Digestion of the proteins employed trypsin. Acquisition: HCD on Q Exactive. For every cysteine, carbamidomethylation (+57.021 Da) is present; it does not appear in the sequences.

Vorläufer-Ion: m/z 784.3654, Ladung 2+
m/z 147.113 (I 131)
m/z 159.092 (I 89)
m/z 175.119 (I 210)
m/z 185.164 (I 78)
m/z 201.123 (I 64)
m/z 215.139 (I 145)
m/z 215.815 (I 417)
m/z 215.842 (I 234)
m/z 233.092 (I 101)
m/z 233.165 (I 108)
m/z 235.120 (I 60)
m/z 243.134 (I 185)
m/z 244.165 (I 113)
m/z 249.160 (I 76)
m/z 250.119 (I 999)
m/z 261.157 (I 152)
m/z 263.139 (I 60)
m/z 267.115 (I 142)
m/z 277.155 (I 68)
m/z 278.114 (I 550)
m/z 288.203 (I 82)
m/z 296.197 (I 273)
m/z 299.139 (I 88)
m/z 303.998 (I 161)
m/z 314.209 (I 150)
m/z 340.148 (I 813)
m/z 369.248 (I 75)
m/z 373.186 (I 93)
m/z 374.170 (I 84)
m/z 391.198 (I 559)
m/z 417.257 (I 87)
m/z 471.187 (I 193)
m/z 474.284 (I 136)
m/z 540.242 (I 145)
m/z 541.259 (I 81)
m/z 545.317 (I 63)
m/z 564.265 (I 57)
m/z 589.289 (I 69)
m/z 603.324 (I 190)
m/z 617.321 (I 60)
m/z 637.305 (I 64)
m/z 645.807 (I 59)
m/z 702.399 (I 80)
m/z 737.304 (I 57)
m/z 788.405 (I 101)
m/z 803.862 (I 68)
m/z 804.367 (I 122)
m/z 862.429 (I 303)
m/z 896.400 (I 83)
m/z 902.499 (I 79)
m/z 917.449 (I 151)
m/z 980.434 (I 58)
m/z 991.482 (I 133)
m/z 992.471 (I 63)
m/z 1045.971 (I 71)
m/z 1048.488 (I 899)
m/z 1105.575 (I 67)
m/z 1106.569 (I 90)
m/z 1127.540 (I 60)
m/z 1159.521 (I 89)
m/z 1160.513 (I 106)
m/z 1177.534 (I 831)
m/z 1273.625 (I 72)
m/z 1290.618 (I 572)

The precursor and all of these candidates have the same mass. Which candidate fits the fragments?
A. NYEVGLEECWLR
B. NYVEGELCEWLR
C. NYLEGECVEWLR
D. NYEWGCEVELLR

C, peptide NYLEGECVEWLR.

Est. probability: 99%
Matched peaks: 250.119 -> a2, 1048.488 -> y8, 1177.534 -> y9, 1290.618 -> y10, 391.198 -> b3, 278.114 -> b2, 862.429 -> y6, 175.119 -> y1, 603.324 -> y4, 243.134 -> internal LE, 215.139 -> internal LE-CO, 474.284 -> y3, 1160.513 -> y9-NH3, 373.186 -> b3-H2O, 1159.521 -> y9-H2O, 159.092 -> immonium W, 374.170 -> b3-NH3, 288.203 -> y2, 702.399 -> y5, 249.160 -> internal YL-CO, 277.155 -> internal YL, 637.305 -> y10-NH3(2+), 645.807 -> y10(2+)